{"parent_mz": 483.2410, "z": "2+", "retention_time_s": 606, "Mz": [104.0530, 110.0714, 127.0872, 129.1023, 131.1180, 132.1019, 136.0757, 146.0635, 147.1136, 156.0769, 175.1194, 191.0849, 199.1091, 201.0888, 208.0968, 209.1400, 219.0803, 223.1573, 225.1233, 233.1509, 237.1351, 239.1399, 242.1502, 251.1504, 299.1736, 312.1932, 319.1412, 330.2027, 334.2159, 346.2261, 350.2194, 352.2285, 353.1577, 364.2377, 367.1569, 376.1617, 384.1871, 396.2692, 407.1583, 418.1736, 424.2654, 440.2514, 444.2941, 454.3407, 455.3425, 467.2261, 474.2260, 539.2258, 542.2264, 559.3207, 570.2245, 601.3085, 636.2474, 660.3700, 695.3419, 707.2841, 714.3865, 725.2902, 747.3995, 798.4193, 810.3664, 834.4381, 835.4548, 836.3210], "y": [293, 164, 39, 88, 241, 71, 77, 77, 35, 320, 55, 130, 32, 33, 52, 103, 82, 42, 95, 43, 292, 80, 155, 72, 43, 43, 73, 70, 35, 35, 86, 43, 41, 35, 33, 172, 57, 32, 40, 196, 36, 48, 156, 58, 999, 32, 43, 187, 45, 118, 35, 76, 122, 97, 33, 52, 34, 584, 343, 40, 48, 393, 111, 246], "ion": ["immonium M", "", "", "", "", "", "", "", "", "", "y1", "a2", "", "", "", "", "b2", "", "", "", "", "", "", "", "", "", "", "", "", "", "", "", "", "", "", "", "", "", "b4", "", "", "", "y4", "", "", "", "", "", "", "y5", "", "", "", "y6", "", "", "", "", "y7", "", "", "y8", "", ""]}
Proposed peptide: MSSTDGLVR
ID confidence: 99%
Calculated mass: 964.4648 Da
Mass error: +2.8 ppm
Intensity explained: 22%
Backbone bonds with an ion: 6 of 8
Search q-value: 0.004
Specificity: one end was not made by the enzyme
Order taken from the database: G6-V8

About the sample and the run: Sample conditions: organism: Desulfofundulus kuznetsovii; strain: TPOSR; material: cells; genotype: wild type; treatment: electron donor: lactate (control); dose: 20 mM; time: mid-exponential phase; setting: 55 °C. Cleavage enzyme: trypsin. Instrument: Orbitrap Exploris 480 (fragmentation by HCD).